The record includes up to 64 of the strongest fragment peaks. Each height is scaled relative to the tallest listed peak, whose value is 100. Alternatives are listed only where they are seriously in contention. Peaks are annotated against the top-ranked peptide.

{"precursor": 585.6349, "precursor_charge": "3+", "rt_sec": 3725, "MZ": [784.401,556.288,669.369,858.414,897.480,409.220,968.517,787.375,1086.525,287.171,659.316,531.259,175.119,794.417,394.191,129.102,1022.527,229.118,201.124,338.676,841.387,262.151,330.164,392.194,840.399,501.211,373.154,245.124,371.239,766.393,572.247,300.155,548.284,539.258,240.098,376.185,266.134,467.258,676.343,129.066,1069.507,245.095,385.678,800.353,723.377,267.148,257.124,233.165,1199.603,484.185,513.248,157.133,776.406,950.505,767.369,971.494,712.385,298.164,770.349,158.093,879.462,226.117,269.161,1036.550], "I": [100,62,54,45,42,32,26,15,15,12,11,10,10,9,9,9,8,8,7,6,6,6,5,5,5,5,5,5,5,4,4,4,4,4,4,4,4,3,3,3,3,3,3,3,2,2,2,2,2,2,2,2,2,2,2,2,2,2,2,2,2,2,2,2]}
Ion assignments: y1-NH3 (158.093); y1 (175.119); int. LD-CO (201.124); int. LD (229.118); int. PM[+15.9949] (245.095); y2-NH3 (245.124); b5-H2O²⁺ (257.124); y2 (262.151); b5²⁺ (266.134); b3-H2O (269.161); b3 (287.171); int. ALD (300.155); b6²⁺ (330.164); int. PM[+15.9949]Q (373.154); int. DLF (376.185); b7-NH3²⁺ (385.678); y3-NH3 (392.194); b7²⁺ (394.191); y3 (409.220); b5-CH4SO (467.258); int. PM[+15.9949]QQ (501.211); b5-H2O (513.248); b5 (531.259); y4-NH3 (539.258); y4 (556.288); int. PM[+15.9949]QQA (572.247); b6 (659.316); y5 (669.369); b7-CH4SO (723.377); y6-H2O (766.393); y6-NH3 (767.369); b7-NH3 (770.349); y6 (784.401); b7 (787.375); b8-CH4SO (794.417); b8-H2O (840.399); b8-NH3 (841.387); b8 (858.414); y7-H2O (879.462); y7 (897.480); y8-H2O (950.505); y8 (968.517); b9 (971.494); b10-CH4SO (1022.527); b10-NH3 (1069.507); b10 (1086.525); b11 (1199.603)
Ranking:
* KGTPM[+15.9949]QQALDLFFSR | 0.99
Mods: oxidation on M5
Precursor mass error: +0.4 ppm
Explained intensity: 92%
Backbone bonds with an ion: 11 of 14
From protein: Nicotinamide-nucleotide adenylyltransferase (SMACR_08788, A0A8S8ZFN5)
Position in protein: 281-295
Protein's organism: Sordaria macrospora
Precursor neutral mass: 1753.883 Da

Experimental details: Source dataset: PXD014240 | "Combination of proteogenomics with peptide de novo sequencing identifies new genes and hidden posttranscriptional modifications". Sample organism: Sordaria macrospora. Recorded for this sample: strain: R19027 (wild type); genotype: wild type; genome: PRJNA391581; material: mycelium; time: 7 days; medium: BMM liquid medium; method: trypsin digestion, pH 8. Cleavage enzyme: trypsin.